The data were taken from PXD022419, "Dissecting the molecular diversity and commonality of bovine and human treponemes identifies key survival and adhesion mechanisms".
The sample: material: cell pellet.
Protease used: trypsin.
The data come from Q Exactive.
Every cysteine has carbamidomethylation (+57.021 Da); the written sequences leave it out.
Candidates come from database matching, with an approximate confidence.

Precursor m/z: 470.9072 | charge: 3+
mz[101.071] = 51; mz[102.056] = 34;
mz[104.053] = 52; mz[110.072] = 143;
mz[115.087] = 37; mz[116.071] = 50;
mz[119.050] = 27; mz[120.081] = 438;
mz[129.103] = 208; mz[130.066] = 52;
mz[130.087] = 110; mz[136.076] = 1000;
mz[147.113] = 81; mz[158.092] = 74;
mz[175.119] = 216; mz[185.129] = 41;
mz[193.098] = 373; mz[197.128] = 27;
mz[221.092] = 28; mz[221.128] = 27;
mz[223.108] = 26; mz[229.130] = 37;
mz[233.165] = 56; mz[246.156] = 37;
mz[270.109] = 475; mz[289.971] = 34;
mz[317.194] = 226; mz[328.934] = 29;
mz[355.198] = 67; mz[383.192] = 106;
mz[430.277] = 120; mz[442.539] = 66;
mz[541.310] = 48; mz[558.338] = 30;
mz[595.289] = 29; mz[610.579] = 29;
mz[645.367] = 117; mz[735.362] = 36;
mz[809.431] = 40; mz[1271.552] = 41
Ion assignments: y1 (175.119), y2 (246.156), y3 (317.194), y4 (430.277), y5 (558.338), y6 (645.367), b2 (221.092), y1-NH3 (158.092), y2-NH3 (229.130), y5-NH3 (541.310), a2 (193.098), int. LA (185.129), int. PGD (270.109), int. PGDL (383.192), Imm-Q (101.071), Imm-Y (136.076)
Assignment: GYPGDLYSQLAAR
Confidence: very high
PTMs: none | Molecular formula: C63H95N17O20 | Precursor error: +4.1 ppm | Bond coverage: 7 of 12 | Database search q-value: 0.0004 | Residues the ladder does not order: G1-Y2, P3-Y7